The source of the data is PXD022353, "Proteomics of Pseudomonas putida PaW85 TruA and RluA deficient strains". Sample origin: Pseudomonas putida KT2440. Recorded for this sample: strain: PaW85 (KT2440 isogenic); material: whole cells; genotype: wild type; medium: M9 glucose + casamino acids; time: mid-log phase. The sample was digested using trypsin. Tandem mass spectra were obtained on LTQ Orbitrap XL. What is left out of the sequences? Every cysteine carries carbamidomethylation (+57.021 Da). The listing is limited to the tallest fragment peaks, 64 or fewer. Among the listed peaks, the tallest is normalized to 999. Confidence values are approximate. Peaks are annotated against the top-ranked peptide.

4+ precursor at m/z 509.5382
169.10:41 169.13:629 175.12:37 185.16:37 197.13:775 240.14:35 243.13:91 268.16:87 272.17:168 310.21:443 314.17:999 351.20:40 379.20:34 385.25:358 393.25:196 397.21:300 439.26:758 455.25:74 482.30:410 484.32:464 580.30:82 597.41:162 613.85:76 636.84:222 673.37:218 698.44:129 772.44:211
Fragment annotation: 175.12 y1, 351.20 b4-H2O, 455.25 y8^2, 580.30 y10^2, 636.84 y11^2, 673.37 y6, 772.44 y7
Peptide call: ISPAAPLILSYHVALDQAR (prob. 0.90)
Modifications: none
Elemental formula: C93H151N25O26
Theoretical neutral mass: 2034.1262 Da
Matched intensity: 12%
Backbone bonds with an ion: 6 of 18
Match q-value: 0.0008
Species: Pseudomonas putida
Measured neutral mass: 2034.124 Da
Order not shown by the fragments: I1-I8, S10-Y11, A14-A18